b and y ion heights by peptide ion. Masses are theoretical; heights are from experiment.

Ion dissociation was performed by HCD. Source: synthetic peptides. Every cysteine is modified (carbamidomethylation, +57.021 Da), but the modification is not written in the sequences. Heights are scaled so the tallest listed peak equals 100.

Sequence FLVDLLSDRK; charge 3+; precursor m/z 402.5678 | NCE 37
147.113,19(y1) 152.111,3(y2^2) 261.160,34(b2) 303.214,50(y2)
309.682,4(y5^2) 366.224,8(y6^2) 418.241,11(y3) 423.738,6(y7^2)
475.255,3(b4) 505.273,100(y4) 618.357,89(y5) 731.441,36(y6)
846.468,62(y7)

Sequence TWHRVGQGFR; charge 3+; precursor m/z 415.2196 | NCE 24
175.119,2(y1) 288.134,7(b2) 379.209,2(y3) 410.233,8(y7^2)
478.762,100(y8^2) 564.289,2(y5) 571.802,12(y9^2) 663.357,2(y6)

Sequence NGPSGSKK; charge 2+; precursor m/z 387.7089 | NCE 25
147.113,18(y1) 172.072,39(b2) 269.124,6(b3) 275.208,2(y2)
302.177,87(y6^2) 330.687,100(y7^2) 362.240,4(y3) 419.261,26(y4)
506.293,31(y5) 603.346,96(y6) 628.305,4(b7) 660.367,57(y7)

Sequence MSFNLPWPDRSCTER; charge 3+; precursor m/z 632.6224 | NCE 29
175.119,5(y1) 219.080,5(b2) 404.690,4(y6^2) 480.191,4(b4)
510.730,8(y8^2) 593.275,4(b5) 603.770,5(y9^2) 652.296,100(y10^2)
708.838,16(y11^2) 765.860,25(y12^2) 839.394,26(y13^2) 882.910,33(y14^2)

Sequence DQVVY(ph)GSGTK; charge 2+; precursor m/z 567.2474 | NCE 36
147.113,5(y1) 244.093,100(b2) 248.160,5(y2) 305.182,12(y3)
343.161,15(b3) 392.214,10(y4) 396.170,7(y7^2) 445.705,2(y8^2)
449.235,29(y5) 692.265,55(y6) 791.333,68(y7) 890.402,46(y8)

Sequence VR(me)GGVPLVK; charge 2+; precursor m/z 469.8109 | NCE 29
147.113,46(y1) 246.181,28(y2) 290.682,65(b6^2) 347.224,7(b7^2)
396.758,2(b8^2) 456.318,8(y4) 483.304,29(b5) 669.429,4(y7)
693.441,100(b7) 792.509,45(b8)

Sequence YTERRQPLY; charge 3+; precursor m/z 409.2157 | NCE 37
182.081,69(y1) 265.118,8(b2) 295.165,8(y2) 353.685,100(b5^2)
392.218,5(y3) 416.743,22(y6^2) 417.714,72(b6^2) 466.241,22(b7^2)
481.264,24(y7^2) 522.783,5(b8^2) 531.788,78(y8^2) 550.262,5(b4)
676.378,5(y5) 706.363,14(b5) 931.474,7(b7)

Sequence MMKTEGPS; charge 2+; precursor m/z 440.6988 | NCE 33
203.103,61(y2) 260.124,25(y3) 263.088,15(b2) 389.167,8(y4)
490.214,25(y5) 618.309,100(y6) 678.295,29(b6) 749.350,91(y7)

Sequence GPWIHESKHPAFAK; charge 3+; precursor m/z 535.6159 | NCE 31
147.113,19(y1) 155.081,40(b2) 183.113,4(y3^2) 218.150,11(y2)
267.158,17(y5^2) 335.687,22(y6^2) 341.161,55(b3) 365.218,13(y3)
436.255,9(y4) 443.251,6(y8^2) 454.245,7(b4) 468.240,5(b8^2)
507.772,7(y9^2) 533.308,90(y5) 536.770,12(b9^2) 576.301,100(y10^2)
585.296,2(b10^2) 591.304,11(b5) 620.815,4(b11^2) 632.844,45(y11^2)
670.367,14(y6) 694.349,5(b12^2) 720.346,8(b6) 725.883,47(y12^2)
729.867,12(b13^2) 774.410,2(y13^2) 798.462,5(y7) 807.378,3(b7)
885.494,10(y8) 935.473,7(b8) 1014.537,10(y9) 1151.596,3(y10)

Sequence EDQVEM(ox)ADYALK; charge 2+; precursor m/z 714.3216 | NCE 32
147.113,47(y1) 245.077,14(b2) 260.197,31(y2) 331.234,29(y3)
373.135,61(b3) 472.204,9(b4) 494.297,51(y4) 609.324,30(y5)
680.361,53(y6) 827.397,60(y7) 956.439,100(y8) 1055.508,39(y9)